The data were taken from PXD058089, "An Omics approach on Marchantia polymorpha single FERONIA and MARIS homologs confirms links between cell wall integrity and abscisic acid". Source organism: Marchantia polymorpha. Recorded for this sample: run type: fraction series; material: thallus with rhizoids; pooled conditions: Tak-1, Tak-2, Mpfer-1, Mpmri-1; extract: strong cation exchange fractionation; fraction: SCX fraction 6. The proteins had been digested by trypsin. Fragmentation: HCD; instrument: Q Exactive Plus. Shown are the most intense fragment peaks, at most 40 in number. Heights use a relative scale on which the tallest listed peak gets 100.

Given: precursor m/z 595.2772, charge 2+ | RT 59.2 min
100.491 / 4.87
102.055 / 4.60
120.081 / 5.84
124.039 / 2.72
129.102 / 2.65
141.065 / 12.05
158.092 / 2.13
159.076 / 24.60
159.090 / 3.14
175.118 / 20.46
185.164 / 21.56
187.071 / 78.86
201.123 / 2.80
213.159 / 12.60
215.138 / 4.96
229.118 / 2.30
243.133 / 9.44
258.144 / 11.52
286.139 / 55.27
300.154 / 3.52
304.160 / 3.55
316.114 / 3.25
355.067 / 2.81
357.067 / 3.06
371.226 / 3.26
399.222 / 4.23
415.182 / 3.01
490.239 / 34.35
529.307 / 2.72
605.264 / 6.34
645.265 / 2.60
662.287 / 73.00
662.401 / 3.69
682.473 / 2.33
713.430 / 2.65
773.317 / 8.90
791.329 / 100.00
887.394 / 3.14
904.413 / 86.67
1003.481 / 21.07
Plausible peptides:
* GEVLEGDWER	secure
Modified residues: none
Formula: C51H76N14O19
Precursor mass error: -1.1 ppm
Share of listed intensity explained: 93%
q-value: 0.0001
Order taken from the database: G1-E2
What each peak is:
m/z 175.118: y_1
m/z 304.160: y_2
m/z 490.239: y_3
m/z 605.264: y_4
m/z 662.287: y_5
m/z 791.329: y_6
m/z 904.413: y_7
m/z 1003.481: y_8
m/z 187.071: b_2
m/z 286.139: b_3
m/z 399.222: b_4
m/z 158.092: y_1-NH3
m/z 645.265: y_5-NH3
m/z 773.317: y_6-H2O
m/z 887.394: y_7-NH3
m/z 159.076: a_2
m/z 258.144: a_3
m/z 371.226: a_4
m/z 185.164: internal VL-CO
m/z 201.123: internal EV-CO
m/z 213.159: internal VL
m/z 215.138: internal LE-CO
m/z 229.118: internal EV
m/z 243.133: internal LE
m/z 300.154: internal LEG
m/z 415.182: internal LEGD
m/z 102.055: immonium E
m/z 159.090: immonium W